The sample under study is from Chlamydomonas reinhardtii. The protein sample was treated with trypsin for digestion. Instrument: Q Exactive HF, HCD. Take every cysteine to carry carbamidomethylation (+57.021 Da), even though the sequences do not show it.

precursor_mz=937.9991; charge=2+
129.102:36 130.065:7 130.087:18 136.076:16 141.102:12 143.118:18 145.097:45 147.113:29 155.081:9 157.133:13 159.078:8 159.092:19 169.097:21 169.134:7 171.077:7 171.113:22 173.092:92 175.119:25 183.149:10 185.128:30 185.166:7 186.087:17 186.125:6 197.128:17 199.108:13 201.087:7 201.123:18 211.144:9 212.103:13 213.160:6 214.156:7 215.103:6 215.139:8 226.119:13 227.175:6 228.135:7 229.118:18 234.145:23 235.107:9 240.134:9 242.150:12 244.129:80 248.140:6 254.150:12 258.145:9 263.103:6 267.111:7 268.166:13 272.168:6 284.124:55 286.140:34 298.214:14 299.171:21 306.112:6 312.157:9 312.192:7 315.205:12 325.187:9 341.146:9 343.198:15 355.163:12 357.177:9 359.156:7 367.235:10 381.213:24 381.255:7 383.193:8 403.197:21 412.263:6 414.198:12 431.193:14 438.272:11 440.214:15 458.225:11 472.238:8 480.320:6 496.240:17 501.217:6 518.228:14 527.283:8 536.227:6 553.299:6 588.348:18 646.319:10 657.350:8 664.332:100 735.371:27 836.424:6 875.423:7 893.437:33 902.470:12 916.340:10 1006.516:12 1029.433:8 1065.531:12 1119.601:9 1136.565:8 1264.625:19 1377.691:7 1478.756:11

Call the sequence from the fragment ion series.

For precursor m/z 937.9991 and charge 2+: neutral mass 1873.984 Da.

Starting from water plus a proton (19.018), the y series reads from the C-terminus:
y1 147.113: +128.095 = K
y2 234.145: +87.032 = S
y3 381.213: +147.068 = F
y4 496.240: +115.027 = D
y6 664.332: +168.092 = a mass that would fit A + P
y7 735.371: +71.039 = A
y8 836.424: +101.053 = T
y9 893.437: +57.013 = G
y10 1006.516: +113.079 = L/I
y11 1119.601: +113.085 = L/I
Whole peptide (MH+) minus the last y ion: 755.39 = a gap (residues unknown)

Here is the b series, read from the N-terminus and starting from a proton (1.007):
b2 173.092: +172.085 = a mass that would fit A + T
b3 244.129: +71.037 = A
b4 343.198: +99.069 = V
b5 458.225: +115.027 = D

b 458.225 plus y 1119.601 differs from the neutral mass plus two protons by 298.17 = a gap (residues unknown)

That gives [gap 172.085]AVD[gap 298.17]LLGTA[gap 168.092]DFSK; these steps do not settle the rest. Read L as L or I.

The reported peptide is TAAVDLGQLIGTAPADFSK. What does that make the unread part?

Gap 172.085 -> TA (172.085)
Gap 298.17 -> LGQ (298.164)
Gap 168.092 -> PA (168.090)
Peptide mass: 1873.979 Da (calculated).

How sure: 0.99
Peaks accounted for: 129.102 y1-H2O, 130.087 y1-NH3, 145.097 a2, 147.113 y1, 155.081 b2-H2O, 173.092 b2, 226.119 b3-H2O, 234.145 y2, 240.134 int. APA, 242.150 int. AAV, 244.129 b3, 284.124 int. PAD, 286.140 int. AVD, 299.171 int. LGQ, 315.205 a4, 325.187 b4-H2O, 343.198 b4, 355.163 int. APAD, 357.177 int. AAVD, 381.213 y3, 414.198 int. DLGQ, 431.193 int. PADF, 440.214 b5-H2O, 458.225 b5, 496.240 y4, 518.228 int. PADFS, 553.299 b6-H2O, 646.319 y6-H2O, 664.332 y6, 735.371 y7, 836.424 y8, 875.423 y9-H2O, 893.437 y9, 1006.516 y10, 1119.601 y11